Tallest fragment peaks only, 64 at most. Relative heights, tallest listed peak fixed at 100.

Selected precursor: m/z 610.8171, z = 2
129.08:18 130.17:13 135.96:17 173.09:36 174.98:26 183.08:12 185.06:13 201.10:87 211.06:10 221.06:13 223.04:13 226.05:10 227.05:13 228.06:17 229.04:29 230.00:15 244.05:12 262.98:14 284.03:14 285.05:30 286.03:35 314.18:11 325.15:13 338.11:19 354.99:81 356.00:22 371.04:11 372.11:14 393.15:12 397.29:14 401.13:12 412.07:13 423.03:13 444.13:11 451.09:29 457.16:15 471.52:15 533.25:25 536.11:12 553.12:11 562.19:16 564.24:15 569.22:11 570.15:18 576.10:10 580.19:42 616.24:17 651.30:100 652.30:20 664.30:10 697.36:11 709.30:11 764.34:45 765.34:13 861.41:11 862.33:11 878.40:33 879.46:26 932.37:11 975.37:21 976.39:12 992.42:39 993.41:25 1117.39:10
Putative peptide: DLNNLAELYR, 99%
Mods: none | Calculated mass: 1219.6197 Da | Precursor error: -0.0 ppm | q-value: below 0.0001
Annotation:
y1 +R	174.98
y2 +Y	338.11
y3 +L	451.09
y4 +E	580.19
y5 +A	651.30
y6 +L	764.34
y7 +N	878.40
y8 +N	992.42
b2 +DL	229.04
b4 +NN	457.16
b5 +L	570.15
y4-H2O	562.19
y7-NH3	861.41
y8-NH3	975.37
b2-H2O	211.06
b3-H2O	325.15
a2	201.10
b5-NH3 or y9^2+	553.12
imm Y	135.96
y5 13C	652.30
y6 13C	765.34
y8-NH3 13C	976.39
y8 13C	993.41

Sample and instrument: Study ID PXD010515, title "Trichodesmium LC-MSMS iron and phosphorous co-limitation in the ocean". The material is from Trichodesmium erythraeum IMS101. Trichodesmium erythraeum IMS101 was grown under replete, iron-limited, phosphorus-limited and Fe/P co-limited conditions. Cell lines had been selected under 380 or 750 ppm CO2 for about 7 years. The study compares label-free proteomes across nutrient and CO2 treatments with three biological replicates each. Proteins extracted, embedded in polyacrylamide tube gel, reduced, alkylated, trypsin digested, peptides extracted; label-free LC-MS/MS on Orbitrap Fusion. The sample: strain: IMS101. The proteins had been digested by trypsin. Which instrument? Orbitrap Fusion. Fragment m/z values are accurate only to about 0.5.